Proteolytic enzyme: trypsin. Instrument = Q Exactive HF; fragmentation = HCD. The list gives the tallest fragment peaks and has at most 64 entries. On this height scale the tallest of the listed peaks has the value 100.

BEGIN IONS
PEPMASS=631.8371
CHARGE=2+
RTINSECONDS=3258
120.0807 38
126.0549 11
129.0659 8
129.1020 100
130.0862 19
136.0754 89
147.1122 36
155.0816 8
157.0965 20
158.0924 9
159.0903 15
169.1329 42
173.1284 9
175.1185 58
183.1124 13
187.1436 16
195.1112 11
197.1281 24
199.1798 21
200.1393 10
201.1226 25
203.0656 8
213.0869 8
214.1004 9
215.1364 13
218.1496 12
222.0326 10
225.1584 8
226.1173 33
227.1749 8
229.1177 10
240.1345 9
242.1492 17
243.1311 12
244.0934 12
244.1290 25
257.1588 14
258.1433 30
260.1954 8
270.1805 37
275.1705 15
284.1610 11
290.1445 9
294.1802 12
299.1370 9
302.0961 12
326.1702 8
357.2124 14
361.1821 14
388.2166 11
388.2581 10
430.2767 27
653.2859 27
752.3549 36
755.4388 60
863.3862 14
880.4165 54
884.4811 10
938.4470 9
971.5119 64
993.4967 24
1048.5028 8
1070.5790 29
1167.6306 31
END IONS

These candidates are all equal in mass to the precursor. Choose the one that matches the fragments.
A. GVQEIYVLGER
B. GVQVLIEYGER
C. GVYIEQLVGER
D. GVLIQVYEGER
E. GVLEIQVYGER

Candidate D. Compare the matched b and y ions: 3 for A, 4 for B, 3 for C, 8 for D and 5 for E.

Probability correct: 99%
Fragment ions: [(129.1020, "a2"), (136.0754, "imm Y"), (157.0965, "b2"), (158.0924, "y1-NH3"), (175.1185, "y1"), (270.1805, "b3"), (361.1821, "y3"), (653.2859, "y5"), (752.3549, "y6"), (755.4388, "b7-H2O"), (863.3862, "y7-NH3"), (880.4165, "y7"), (884.4811, "b8-H2O"), (993.4967, "y8")]